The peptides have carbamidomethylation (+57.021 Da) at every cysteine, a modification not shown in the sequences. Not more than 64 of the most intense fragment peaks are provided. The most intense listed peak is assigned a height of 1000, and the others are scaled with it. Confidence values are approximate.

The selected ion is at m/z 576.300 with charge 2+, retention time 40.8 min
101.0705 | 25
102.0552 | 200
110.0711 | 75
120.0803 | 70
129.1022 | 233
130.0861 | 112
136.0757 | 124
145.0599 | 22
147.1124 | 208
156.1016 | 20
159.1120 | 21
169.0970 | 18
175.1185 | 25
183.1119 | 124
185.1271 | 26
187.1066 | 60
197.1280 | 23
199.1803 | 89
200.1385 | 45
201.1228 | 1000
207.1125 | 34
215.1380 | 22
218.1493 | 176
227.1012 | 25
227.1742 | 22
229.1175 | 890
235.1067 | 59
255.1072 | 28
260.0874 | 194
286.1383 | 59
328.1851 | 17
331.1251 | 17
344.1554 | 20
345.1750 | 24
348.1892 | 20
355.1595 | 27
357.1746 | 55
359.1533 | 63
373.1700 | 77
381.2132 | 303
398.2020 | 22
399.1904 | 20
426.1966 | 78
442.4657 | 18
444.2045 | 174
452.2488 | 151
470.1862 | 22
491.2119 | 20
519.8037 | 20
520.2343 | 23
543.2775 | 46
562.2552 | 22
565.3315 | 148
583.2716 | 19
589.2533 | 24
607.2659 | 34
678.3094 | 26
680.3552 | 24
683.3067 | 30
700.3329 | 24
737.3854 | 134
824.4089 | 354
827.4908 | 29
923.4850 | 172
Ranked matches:
#1 VEVSGDLAYAK [very strong, 99%]
PTMs: none
Chemical formula: C51H82N12O18
Calculated mass: 1150.5870 Da
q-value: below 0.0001
Protein: Ribosome-binding factor A (rbfA, A0AA87TFY6)
Residues: 40-50
Measured neutral mass: 1150.585 Da
Residues whose order the peaks leave open: V1-E2
Assignments:
101.0705 | 25 "unassigned"
102.0552 | 200 "immonium E"
110.0711 | 75 "unassigned"
120.0803 | 70 "unassigned"
129.1022 | 233 "y1-H2O"
130.0861 | 112 "y1-NH3"
136.0757 | 124 "immonium Y"
145.0599 | 22 "SG internal"
147.1124 | 208 "y1"
156.1016 | 20 "unassigned"
159.1120 | 21 "VS-CO internal"
169.0970 | 18 "VS-H2O internal"
175.1185 | 25 "unassigned"
183.1119 | 124 "unassigned"
185.1271 | 26 "LA internal"
187.1066 | 60 "VS internal"
197.1280 | 23 "unassigned"
199.1803 | 89 "unassigned"
200.1385 | 45 "y2-H2O"
201.1228 | 1000 "a2"
207.1125 | 34 "AY-CO internal"
215.1380 | 22 "unassigned"
218.1493 | 176 "y2"
227.1012 | 25 "unassigned"
227.1742 | 22 "unassigned"
229.1175 | 890 "b2"
235.1067 | 59 "AY internal"
255.1072 | 28 "unassigned"
260.0874 | 194 "SGD internal"
286.1383 | 59 "GDL internal"
328.1851 | 17 "b3"
331.1251 | 17 "unassigned"
344.1554 | 20 "unassigned"
345.1750 | 24 "unassigned"
348.1892 | 20 "LAY internal"
355.1595 | 27 "unassigned"
357.1746 | 55 "GDLA internal"
359.1533 | 63 "VSGD internal"
373.1700 | 77 "EVSG internal"
381.2132 | 303 "y3"
398.2020 | 22 "unassigned"
399.1904 | 20 "unassigned"
426.1966 | 78 "unassigned"
442.4657 | 18 "unassigned"
444.2045 | 174 "unassigned"
452.2488 | 151 "y4"
470.1862 | 22 "unassigned"
491.2119 | 20 "unassigned"
519.8037 | 20 "unassigned"
520.2343 | 23 "unassigned"
543.2775 | 46 "unassigned"
562.2552 | 22 "unassigned"
565.3315 | 148 "y5"
583.2716 | 19 "unassigned"
589.2533 | 24 "unassigned"
607.2659 | 34 "unassigned"
678.3094 | 26 "unassigned"
680.3552 | 24 "y6"
683.3067 | 30 "unassigned"
700.3329 | 24 "unassigned"
737.3854 | 134 "y7"
824.4089 | 354 "y8"
827.4908 | 29 "unassigned"
923.4850 | 172 "y9"

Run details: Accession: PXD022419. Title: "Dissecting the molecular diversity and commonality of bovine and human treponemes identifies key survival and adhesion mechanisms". Sample details: material: cell pellet. The peptides come from proteins digested with trypsin. Instrument for these spectra: Q Exactive.